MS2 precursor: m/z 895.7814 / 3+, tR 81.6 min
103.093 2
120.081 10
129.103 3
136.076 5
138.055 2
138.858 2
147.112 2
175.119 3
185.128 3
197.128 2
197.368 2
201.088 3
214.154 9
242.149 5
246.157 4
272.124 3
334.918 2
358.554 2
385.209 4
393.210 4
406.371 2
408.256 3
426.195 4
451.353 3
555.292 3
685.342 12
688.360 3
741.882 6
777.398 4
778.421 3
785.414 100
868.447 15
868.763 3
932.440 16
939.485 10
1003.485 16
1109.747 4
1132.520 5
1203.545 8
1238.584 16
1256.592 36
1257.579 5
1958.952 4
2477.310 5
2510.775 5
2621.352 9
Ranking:
* QIAIEKDEAEEILAEAM[Oxidation]PALEEAR (0.90)
Chemical formula: C114H189N29O43S | Calculated mass: 2684.3215 Da | Error: +0.3 ppm | Explained intensity: 77% | Cleavages seen: 11 of 23 | Residues the ladder does not order: Q1-I2, A3-E11, A19-E22
Fragment annotation:
103.093 2 ?
120.081 10 ?
129.103 3 ?
136.076 5 ?
138.055 2 ?
138.858 2 ?
147.112 2 ?
175.119 3 y1
185.128 3 int(IA)
197.128 2 ?
197.368 2 ?
201.088 3 int(EA)
214.154 9 a2
242.149 5 b2
246.157 4 y2
272.124 3 int(AEA)
334.918 2 ?
358.554 2 ?
385.209 4 int(LAEA)
393.210 4 y7²⁺
406.371 2 ?
408.256 3 b4-H2O
426.195 4 ?
451.353 3 ?
555.292 3 ?
685.342 12 b12²⁺
688.360 3 y6
741.882 6 b13²⁺
777.398 4 b14²⁺
778.421 3 ?
785.414 100 y7
868.447 15 b16-H2O²⁺
868.763 3 ?
932.440 16 y8
939.485 10 y9-CH4SO
1003.485 16 y9
1109.747 4 ?
1132.520 5 y10
1203.545 8 y11
1238.584 16 b11-H2O
1256.592 36 b11
1257.579 5 ?
1958.952 4 ?
2477.310 5 ?
2510.775 5 ?
2621.352 9 ?

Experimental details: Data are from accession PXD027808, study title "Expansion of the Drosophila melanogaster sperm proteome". Organism(s): Drosophila melanogaster. Conditions of this sample: strain: w1118; material: sperm from seminal vesicles; time: 7 days old; medium: cornmeal medium. Enzyme: trypsin. Instrument of acquisition: Q Exactive.